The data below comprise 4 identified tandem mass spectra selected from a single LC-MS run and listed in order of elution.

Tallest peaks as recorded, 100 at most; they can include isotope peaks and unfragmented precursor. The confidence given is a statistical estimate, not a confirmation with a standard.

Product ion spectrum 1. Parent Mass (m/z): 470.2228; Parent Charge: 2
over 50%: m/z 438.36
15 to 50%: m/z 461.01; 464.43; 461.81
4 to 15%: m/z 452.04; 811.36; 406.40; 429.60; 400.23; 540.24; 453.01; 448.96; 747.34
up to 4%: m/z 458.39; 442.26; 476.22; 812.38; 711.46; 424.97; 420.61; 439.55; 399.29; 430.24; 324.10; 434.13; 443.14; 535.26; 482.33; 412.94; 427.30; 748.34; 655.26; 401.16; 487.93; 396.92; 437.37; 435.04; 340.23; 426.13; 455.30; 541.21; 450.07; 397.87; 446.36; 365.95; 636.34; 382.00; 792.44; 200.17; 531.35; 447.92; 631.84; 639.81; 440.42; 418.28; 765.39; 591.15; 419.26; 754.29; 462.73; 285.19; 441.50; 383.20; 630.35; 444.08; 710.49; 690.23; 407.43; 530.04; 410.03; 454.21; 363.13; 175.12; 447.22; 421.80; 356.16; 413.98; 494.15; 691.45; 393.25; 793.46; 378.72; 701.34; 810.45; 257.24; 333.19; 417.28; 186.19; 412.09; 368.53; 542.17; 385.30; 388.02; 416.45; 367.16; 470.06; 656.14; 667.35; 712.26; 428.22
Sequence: KGVDM[+15.9949]AM[+15.9949]R
Match confidence: 0.90
Formula: C36H66N12O13S2 | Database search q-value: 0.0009
Fragment assignments: 540.24 y4, 811.36 y7, 406.40 y7^2+, 400.23 b4, 747.34 b7-18, 461.01 p-18^2+, 401.16 b4 isotope, 541.21 y4 isotope, 748.34 b7-18 isotope, 812.38 y7 isotope

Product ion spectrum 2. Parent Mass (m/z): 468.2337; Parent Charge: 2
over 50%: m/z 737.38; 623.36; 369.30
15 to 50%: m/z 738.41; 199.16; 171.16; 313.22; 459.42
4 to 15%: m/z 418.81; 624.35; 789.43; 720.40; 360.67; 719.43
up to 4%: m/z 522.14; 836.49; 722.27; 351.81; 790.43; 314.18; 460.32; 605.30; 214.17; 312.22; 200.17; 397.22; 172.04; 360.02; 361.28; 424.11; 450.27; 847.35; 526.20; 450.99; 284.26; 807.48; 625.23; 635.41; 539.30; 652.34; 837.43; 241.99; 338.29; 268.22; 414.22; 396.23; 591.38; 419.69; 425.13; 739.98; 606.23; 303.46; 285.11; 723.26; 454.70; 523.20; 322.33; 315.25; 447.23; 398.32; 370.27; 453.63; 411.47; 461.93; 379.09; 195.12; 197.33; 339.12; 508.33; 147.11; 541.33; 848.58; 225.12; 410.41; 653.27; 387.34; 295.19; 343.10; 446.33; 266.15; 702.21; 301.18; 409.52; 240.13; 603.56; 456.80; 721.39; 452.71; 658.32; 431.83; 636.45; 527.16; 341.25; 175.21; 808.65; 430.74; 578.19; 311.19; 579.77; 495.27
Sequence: VNSIAEM[+15.9949]R
Match confidence: 0.90
Formula: C37H66N12O14S | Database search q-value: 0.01
Fragment assignments: 522.14 y4, 722.27 y6, 836.49 y7, 418.81 y7^2+, 214.17 b2, 459.42 p-18^2+, 523.20 y4 isotope, 723.26 y6 isotope, 837.43 y7 isotope

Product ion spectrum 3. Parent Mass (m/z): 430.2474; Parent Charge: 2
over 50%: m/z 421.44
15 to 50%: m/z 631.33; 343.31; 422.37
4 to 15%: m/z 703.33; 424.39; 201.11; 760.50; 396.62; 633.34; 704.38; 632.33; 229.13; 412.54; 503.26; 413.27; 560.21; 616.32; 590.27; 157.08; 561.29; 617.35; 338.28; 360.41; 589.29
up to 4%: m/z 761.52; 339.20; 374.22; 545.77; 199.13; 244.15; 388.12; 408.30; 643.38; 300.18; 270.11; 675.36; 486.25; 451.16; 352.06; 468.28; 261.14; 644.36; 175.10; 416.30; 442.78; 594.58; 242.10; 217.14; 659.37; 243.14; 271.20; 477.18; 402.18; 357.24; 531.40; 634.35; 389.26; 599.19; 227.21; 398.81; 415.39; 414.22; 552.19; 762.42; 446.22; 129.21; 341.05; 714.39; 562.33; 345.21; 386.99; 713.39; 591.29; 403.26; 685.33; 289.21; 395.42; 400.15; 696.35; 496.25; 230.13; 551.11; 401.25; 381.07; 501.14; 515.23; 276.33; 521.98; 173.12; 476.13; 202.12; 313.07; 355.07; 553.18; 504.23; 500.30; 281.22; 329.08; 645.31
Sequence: VGSLEINK
Match confidence: 0.99
Formula: C37H66N10O13 | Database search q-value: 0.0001
Fragment assignments: 261.14 y2, 374.22 y3, 503.26 y4, 616.32 y5, 703.33 y6, 760.50 y7, 157.08 b2, 343.31 y6-18^2+, 468.28 b5-18, 421.44 p-18^2+, 504.23 y4 isotope, 704.38 y6 isotope, 761.52 y7 isotope

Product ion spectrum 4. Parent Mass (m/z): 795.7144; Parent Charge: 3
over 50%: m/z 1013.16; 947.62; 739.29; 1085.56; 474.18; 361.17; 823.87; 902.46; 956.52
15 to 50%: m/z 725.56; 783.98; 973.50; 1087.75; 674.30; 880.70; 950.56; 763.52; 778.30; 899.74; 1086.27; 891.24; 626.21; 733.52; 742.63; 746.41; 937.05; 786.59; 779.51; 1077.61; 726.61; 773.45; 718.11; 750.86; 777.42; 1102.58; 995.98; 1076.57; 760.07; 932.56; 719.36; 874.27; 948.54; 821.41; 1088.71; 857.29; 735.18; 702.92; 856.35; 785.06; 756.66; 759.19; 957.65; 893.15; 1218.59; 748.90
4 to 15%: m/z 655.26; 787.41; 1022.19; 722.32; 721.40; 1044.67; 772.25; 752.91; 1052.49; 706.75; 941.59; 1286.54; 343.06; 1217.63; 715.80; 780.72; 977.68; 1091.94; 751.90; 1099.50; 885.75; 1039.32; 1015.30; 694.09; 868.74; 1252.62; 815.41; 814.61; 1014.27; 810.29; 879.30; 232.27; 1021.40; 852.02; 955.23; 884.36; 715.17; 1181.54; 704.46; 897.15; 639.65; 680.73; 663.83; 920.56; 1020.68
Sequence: TNPAELLYAEDFAEM[+15.9949]SLIEGR
Match confidence: 0.99
Formula: C104H161N25O37S | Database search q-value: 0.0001
Fragment assignments: 361.17 y3, 474.18 y4, 674.30 y6, 821.41 y7, 950.56 y8, 1021.40 y9, 706.75 y12^2+, 742.63 y13^2+, 823.87 y14^2+, 880.70 y15^2+, 937.05 y16^2+, 1085.56 y19^2+, 626.21 b6, 739.29 b7, 902.46 b8, 973.50 b9, 1102.58 b10, 1217.63 b11, 856.35 b15^2+, 899.74 b16^2+, 956.52 b17^2+, 1013.16 b18^2+, 1077.61 b19^2+, 722.32 b7-17, 884.36 b8-18, 947.62 b17-18^2+

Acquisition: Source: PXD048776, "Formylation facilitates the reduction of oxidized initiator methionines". The analysed material came from Escherichia coli. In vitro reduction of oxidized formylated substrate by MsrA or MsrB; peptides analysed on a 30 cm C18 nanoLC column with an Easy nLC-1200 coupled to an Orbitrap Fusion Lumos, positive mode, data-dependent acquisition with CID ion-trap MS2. The sample: method: C18 nanoLC, Orbitrap Fusion Lumos, positive mode, DDA CID. Proteins were subjected to digestion with trypsin. MS/MS fragmentation: CID. The fragment scans are low resolution (about ±0.5 m/z).